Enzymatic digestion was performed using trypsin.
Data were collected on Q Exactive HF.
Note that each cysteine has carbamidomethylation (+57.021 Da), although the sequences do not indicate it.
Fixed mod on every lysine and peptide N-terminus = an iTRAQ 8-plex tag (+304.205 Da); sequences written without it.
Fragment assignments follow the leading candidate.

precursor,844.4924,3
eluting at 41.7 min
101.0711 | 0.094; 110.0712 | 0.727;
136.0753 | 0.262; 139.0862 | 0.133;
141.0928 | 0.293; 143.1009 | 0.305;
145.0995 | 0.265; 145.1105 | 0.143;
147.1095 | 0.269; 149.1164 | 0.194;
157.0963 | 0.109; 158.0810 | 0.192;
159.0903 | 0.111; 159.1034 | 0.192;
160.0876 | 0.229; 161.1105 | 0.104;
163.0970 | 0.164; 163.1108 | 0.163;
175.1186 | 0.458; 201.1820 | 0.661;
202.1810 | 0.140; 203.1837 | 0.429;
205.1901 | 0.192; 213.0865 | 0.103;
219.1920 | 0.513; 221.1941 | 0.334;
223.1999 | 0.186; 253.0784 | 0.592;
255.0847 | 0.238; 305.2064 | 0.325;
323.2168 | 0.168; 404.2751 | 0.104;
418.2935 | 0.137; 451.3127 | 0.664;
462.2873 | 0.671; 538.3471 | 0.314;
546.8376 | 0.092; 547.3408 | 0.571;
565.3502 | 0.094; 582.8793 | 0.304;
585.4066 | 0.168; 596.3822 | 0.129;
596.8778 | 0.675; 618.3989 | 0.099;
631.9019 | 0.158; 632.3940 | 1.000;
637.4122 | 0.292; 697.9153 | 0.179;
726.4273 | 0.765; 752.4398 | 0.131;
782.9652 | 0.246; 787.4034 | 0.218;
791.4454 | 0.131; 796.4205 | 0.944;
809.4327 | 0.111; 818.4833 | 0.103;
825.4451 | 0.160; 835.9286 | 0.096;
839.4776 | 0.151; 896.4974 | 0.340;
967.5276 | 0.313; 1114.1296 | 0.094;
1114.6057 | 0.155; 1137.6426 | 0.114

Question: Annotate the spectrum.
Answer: {"y1+": 451.3127, "y2+": 538.3471, "y3+": 637.4122, "y4+": 752.4398, "y5+": 839.4776, "y6+": 896.4974, "y7+": 967.5276, "y9+": 1137.6426, "b3++": 462.2873, "b5++": 547.3408, "b6++": 596.8778, "b7++": 632.3940, "b8++": 697.9153, "b9++": 726.4273, "b10++": 782.9652, "b11++": 818.4833, "y14-NH3++": 796.4205}

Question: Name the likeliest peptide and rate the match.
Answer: KADIGVAMGIAGSDVSK
Assignment confidence: very high, 99%
Not ruled out: none found

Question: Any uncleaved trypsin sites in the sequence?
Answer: Number missed: 1, directly after K1.

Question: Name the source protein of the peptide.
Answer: Na(+)/K(+)-exchanging ATPase (C7M84_013239, A0A423SWH3), residues 917 to 933 (shared; other genes: 3).

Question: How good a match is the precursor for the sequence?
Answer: The calculated value is m/z 844.4925, and the resulting error is -0.1 ppm.